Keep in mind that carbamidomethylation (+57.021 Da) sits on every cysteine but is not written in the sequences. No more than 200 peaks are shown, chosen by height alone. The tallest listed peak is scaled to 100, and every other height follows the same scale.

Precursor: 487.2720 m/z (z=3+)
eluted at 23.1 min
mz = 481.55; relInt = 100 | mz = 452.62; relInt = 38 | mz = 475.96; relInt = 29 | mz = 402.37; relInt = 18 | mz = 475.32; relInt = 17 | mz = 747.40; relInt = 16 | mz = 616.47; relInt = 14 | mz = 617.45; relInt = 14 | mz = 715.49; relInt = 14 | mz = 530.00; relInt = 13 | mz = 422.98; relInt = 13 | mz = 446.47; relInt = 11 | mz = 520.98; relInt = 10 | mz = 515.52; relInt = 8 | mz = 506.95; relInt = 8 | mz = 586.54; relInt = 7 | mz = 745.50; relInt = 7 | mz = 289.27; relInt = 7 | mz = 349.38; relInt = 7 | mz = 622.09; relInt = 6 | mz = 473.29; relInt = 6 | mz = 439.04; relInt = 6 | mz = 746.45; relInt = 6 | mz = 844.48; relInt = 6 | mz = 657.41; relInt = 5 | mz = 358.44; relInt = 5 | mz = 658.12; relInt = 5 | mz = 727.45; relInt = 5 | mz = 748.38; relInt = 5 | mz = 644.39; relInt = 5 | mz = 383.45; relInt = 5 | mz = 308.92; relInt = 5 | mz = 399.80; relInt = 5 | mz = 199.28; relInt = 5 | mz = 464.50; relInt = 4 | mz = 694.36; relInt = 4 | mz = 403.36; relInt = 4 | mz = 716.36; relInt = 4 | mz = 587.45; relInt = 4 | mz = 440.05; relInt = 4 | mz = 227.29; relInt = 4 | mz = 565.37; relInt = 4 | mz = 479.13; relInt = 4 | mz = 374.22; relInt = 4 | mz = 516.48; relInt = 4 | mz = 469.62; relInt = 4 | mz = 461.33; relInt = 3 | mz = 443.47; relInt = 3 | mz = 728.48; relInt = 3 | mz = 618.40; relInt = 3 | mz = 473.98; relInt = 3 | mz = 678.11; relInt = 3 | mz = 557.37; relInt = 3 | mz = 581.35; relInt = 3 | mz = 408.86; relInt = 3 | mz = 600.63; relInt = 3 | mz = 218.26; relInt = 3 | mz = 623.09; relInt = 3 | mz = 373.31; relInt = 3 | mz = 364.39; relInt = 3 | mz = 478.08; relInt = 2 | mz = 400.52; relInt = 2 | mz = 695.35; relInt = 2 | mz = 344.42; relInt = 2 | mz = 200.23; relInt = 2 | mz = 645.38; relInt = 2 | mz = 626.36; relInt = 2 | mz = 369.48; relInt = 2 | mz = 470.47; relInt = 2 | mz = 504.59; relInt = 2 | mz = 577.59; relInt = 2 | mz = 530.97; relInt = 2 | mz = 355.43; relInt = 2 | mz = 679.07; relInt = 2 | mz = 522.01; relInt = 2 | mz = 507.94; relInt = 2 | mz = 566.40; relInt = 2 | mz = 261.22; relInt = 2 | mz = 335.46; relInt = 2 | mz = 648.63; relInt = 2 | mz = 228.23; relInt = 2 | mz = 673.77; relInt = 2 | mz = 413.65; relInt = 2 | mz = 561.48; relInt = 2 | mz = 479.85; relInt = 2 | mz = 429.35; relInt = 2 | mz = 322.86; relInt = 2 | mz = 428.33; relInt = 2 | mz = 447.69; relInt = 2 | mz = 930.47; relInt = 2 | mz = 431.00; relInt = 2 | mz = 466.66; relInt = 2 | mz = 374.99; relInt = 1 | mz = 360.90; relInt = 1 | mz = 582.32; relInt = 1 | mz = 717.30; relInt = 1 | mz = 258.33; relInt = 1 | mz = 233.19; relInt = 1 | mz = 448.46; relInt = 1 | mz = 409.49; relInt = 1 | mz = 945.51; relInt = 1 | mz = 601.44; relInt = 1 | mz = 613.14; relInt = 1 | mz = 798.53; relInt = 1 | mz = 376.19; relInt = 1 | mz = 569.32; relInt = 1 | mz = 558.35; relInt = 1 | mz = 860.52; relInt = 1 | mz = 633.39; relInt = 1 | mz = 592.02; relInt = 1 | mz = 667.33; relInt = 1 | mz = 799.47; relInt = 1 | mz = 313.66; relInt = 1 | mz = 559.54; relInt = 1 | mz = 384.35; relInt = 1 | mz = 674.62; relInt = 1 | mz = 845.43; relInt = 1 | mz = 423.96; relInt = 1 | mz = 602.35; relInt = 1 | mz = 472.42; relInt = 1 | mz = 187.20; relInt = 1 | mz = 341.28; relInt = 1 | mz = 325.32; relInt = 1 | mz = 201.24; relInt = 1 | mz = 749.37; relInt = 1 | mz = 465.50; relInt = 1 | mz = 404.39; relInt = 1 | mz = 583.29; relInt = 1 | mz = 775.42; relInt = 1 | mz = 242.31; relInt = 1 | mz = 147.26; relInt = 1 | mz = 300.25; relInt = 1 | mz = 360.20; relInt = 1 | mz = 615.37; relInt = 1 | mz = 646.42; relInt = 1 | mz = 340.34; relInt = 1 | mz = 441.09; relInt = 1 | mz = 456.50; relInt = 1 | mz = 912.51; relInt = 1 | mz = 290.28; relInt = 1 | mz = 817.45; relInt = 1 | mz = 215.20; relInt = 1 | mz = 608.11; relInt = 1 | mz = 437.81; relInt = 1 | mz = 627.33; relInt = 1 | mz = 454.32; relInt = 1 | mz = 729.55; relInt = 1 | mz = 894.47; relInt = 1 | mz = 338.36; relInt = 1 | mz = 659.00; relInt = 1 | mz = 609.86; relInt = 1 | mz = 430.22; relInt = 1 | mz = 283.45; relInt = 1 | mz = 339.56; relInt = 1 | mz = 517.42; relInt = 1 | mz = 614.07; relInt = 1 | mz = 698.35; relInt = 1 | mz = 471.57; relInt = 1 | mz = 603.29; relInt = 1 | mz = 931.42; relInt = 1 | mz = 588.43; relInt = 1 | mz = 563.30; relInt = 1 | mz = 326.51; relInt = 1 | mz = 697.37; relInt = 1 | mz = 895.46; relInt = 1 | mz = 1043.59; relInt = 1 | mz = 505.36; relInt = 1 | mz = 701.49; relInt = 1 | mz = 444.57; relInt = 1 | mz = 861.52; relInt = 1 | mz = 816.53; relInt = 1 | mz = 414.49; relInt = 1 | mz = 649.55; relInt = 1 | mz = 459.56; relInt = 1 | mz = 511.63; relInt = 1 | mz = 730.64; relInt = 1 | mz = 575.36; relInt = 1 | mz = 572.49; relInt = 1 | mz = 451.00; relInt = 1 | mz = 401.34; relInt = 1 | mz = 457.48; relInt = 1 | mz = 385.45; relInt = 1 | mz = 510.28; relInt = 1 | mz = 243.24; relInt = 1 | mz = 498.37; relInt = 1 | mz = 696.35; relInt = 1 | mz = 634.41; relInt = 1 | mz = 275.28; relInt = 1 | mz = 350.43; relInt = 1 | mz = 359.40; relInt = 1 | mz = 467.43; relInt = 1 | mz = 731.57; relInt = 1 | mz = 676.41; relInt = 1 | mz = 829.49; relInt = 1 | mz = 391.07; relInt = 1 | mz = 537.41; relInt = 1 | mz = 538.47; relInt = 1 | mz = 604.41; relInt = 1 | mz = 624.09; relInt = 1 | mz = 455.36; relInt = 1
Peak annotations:
218.26  y2
289.27  y3
373.31  y7^2
402.37  y4
403.36  y4 isotope
408.86  y8^2
422.98  b8^2
452.62  y9^2
473.29  b9^2
481.55  parent-H2O^3
515.52  y5
516.48  y5 isotope
520.98  b10-H2O^2
530.00  b10^2
557.37  b5
558.35  b5 isotope
581.35  y11^2
616.47  y6
626.36  b6-H2O
627.33  b6-H2O isotope
644.39  b6
645.38  b6 isotope
715.49  b7
716.36  b7 isotope
745.50  y7
844.48  b8
845.43  b8 isotope
Best match: KIGEESAETIIAAK, 99%
Monoisotopic mass: 1458.7930 Da | Mass error: +0.8 ppm | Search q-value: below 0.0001 | Order not shown by the fragments: K1-G3, A13-K14

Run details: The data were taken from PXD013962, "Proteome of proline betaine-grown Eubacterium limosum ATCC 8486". Species of origin: Eubacterium limosum. Conditions of this sample: strain: ATCC 8486; material: cells; medium: defined medium with 50 mM proline betaine; treatment: growth substrate proline betaine. Proteins were proteolysed with trypsin. Mass spectrometer: Orbitrap Fusion. The fragment scans are low resolution (about ±0.5 m/z).